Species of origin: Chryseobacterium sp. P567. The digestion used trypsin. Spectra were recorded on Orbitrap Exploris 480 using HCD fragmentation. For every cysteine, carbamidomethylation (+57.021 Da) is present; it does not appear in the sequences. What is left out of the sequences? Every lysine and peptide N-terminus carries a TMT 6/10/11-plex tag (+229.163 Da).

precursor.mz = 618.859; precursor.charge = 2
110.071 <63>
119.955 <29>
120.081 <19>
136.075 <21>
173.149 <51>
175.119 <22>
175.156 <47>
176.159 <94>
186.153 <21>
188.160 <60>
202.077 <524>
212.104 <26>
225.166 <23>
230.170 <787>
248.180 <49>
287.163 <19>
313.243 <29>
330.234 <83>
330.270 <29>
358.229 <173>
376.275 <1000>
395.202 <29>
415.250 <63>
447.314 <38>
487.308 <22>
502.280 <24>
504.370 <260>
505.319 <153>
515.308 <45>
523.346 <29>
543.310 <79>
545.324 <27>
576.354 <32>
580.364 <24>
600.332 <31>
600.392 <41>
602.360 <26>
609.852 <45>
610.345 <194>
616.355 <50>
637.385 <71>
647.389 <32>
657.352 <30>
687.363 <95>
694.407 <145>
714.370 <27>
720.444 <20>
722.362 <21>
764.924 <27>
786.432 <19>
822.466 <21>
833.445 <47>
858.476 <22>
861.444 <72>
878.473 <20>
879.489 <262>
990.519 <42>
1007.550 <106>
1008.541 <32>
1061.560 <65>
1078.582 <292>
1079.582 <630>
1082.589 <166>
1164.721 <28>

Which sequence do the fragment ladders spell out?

The precursor sits at m/z 618.859 with charge 2+, so the neutral mass is 1235.703 Da.

y ladder (C-terminus first), start = water + proton (19.018):
y1 376.275: +357.257 = K(+229.16)
y2 523.346: +147.071 = F
y3 580.364: +57.018 = G
y4 637.385: +57.021 = G
y5 694.407: +57.022 = G
y6 822.466: +128.059 = Q
y7 879.489: +57.023 = G
Intact peptide (MH+) less the final y ion: 357.22 = Q with the terminal +229.16

b-ion ladder, read starting at the N-terminus, from a single proton (1.007):
b1 358.229: +357.222 = Q with the terminal +229.16
b2 415.250: +57.021 = G
b3 543.310: +128.060 = Q
b4 600.332: +57.022 = G
b5 657.352: +57.020 = G
b6 714.370: +57.018 = G
b7 861.444: +147.074 = F
Step from the last b ion to MH+ less water: 357.26 = K(+229.16)

QGQGGGFK, calculated mass 1235.703 Da, is the peptide that was matched.

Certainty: near certain, 99%
Matched peaks: y1 at 376.275, y2 at 523.346, y3 at 580.364, y4 at 637.385, y5 at 694.407, y6 at 822.466, y7 at 879.489, b1 at 358.229, b2 at 415.250, b3 at 543.310, b4 at 600.332, b5 at 657.352, b6 at 714.370, b7 at 861.444, a1 at 330.234, a3 at 515.308, a7 at 833.445, precursor-H2O++ at 609.852, precursor-NH3++ at 610.345, immonium F at 120.081, intact tag at 230.170